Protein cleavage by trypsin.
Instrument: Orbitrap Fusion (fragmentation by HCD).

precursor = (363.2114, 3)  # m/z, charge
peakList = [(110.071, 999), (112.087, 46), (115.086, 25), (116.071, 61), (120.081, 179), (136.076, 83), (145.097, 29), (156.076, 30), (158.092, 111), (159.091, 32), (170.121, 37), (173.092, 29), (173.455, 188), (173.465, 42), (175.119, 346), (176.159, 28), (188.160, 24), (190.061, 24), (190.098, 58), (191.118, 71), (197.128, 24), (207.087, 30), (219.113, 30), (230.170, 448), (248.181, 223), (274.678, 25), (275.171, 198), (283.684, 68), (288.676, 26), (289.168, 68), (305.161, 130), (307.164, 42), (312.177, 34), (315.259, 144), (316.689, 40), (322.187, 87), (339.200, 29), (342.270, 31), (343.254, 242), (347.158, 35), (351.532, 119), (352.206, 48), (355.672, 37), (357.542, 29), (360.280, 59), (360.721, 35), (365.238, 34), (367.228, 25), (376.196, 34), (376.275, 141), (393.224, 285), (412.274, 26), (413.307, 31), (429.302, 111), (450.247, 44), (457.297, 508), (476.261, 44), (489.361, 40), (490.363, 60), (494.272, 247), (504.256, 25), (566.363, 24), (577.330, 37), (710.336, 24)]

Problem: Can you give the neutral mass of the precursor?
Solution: That works out to 1086.612 Da: (m/z − 1.00728) × 3.

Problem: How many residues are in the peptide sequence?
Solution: The peptide is 7 residues long.

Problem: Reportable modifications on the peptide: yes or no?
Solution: Yes. The peptide carries the following: a TMT 6/10/11-plex tag on the N-terminus.

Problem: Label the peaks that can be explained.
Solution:
immonium H	110.071
b2	457.297
intact tag	230.170
y1	175.119
y3	393.224
y4	494.272
b1	343.254
immonium F	120.081
a1	315.259
y2-NH3	305.161
y1-NH3	158.092
a2	429.302
y2	322.187
internal AF-CO	191.118
b3-NH3²⁺	289.168
immonium R-NH3	112.087
y4-H2O	476.261
y5-H2O²⁺	307.164
b3-NH3	577.330
y3-NH3	376.196
internal AF	219.113
internal TA	173.092
b4-H2O²⁺	339.200
internal TA-CO	145.097
b3-H2O²⁺	288.676
a3	566.363

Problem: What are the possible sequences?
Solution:
- (+229.16)-INHTAFR, near certain, 99%